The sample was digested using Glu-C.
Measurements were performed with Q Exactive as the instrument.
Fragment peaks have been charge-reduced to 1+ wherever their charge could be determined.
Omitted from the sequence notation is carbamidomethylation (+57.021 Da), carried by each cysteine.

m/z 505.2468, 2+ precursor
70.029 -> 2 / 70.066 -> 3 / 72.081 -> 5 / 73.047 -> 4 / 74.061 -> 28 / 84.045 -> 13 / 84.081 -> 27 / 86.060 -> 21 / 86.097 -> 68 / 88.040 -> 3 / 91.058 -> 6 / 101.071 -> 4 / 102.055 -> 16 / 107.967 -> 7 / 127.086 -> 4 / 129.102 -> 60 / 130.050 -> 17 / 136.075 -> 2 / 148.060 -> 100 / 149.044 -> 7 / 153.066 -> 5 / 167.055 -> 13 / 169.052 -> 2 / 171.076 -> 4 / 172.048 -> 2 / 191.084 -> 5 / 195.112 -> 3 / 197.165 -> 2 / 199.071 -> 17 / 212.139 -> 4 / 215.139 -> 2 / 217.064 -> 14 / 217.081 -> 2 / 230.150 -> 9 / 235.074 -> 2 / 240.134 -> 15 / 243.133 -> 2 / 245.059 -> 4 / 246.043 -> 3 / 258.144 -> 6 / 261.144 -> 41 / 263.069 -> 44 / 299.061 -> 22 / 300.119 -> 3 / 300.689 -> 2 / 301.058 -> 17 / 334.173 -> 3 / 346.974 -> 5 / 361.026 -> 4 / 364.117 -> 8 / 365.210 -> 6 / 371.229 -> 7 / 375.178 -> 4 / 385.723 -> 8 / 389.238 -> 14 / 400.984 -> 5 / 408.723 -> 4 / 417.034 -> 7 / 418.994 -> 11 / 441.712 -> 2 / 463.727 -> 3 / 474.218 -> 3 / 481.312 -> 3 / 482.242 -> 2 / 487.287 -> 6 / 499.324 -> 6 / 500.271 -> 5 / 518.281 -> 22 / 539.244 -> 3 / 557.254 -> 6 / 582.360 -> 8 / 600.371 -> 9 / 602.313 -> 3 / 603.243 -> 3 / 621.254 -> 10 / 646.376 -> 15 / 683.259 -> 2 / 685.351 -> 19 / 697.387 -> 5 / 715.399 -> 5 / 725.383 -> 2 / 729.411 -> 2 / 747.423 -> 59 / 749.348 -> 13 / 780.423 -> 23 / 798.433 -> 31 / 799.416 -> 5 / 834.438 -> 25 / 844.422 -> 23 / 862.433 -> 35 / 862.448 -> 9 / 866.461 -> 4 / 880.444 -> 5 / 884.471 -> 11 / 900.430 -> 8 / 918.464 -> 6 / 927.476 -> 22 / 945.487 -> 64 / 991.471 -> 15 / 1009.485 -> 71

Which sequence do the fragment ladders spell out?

Given a precursor m/z of 505.2468 and a charge of 2+, the neutral mass equals 1008.479 Da.

y series, reading in from the C-terminus, initial value water plus a proton (19.018):
y1 148.060: +129.042 = E
y2 261.144: +113.084 = L/I
y3 389.238: +128.094 = K
y4 518.281: +129.043 = E
y5 646.376: +128.095 = K
y6 747.423: +101.047 = T
y7 862.448: +115.025 = D
Subtract the last y ion from the whole peptide (MH+): 147.04 = M(+15.99)

b series, N-terminal end first, starting from the mass of a proton (1.007):
b2 263.069: +262.062 = perhaps D + M(+15.99), or M + M (order unknown)
b3 364.117: +101.048 = T
b5 621.254: +257.137 = perhaps E + K, or R + T (order unknown)
b6 749.348: +128.094 = K
b7 862.433: +113.085 = L/I
Delta mass, final b ion to full peptide (MH+ minus water): 129.04 = E

M[Oxidation]DTKEKLE is the matched peptide, and its calculated mass is 1008.480 Da. Caveat: nothing in these steps tells L from I.

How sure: firm
Assigned peaks:
148.06,y_1
1009.49,prec
86.10,imm(L/I)
747.42,y_6
263.07,b_2
261.14,y_2
862.43,b_7
798.43,b_7-CH4SO
74.06,imm(T)
84.08,imm(K-NH3)
834.44,a_7
844.42,b_7-H2O
518.28,y_4
685.35,b_6-CH4SO
130.05,y_1-H2O
199.07,b_2-CH4SO
102.06,imm(E)
646.38,y_5
389.24,y_3
749.35,b_6
84.05,imm(E-H2O)
621.25,b_5
862.45,y_7
364.12,b_3
371.23,y_3-H2O
557.25,b_5-CH4SO
499.32,int. KEKL
365.21,y_6-H2O++
487.29,int. TKEK
500.27,y_4-H2O
245.06,b_2-H2O
375.18,b_6++
300.12,b_3-CH4SO
603.24,b_5-H2O
474.22,int. DTKE
88.04,imm(D)
235.07,a_2
729.41,y_6-H2O
243.13,y_2-H2O